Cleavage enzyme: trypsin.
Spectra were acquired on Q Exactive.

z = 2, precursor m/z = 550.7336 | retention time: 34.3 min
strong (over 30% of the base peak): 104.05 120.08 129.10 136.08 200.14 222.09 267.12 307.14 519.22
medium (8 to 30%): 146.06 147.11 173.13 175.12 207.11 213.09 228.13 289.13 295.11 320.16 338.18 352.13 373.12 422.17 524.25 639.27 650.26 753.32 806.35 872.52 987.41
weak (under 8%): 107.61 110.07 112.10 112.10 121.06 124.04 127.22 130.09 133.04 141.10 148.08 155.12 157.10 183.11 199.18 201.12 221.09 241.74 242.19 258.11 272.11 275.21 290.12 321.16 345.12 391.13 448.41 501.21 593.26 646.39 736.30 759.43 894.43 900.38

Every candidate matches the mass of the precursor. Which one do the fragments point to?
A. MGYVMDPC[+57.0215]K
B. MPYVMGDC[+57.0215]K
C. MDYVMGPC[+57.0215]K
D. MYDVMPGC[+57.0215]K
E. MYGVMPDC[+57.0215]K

MYGVMPDC[+57.0215]K, choice E.

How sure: very high, 99%
Explained peaks: 104.05 M immonium, 129.10 y1-18, 130.09 y1-17, 133.04 C(cam) immonium, 136.08 Y immonium, 147.11 y1, 157.10 int GV, 213.09 int PD, 221.09 int YG, 267.12 a2, 289.13 y2-18, 290.12 y2-17, 295.11 b2, 307.14 y2, 320.16 int YGV, 352.13 b3, 373.12 int PDC[+57.0215], 422.17 y3, 501.21 y4-18, 519.22 y4, 650.26 y5, 806.35 y7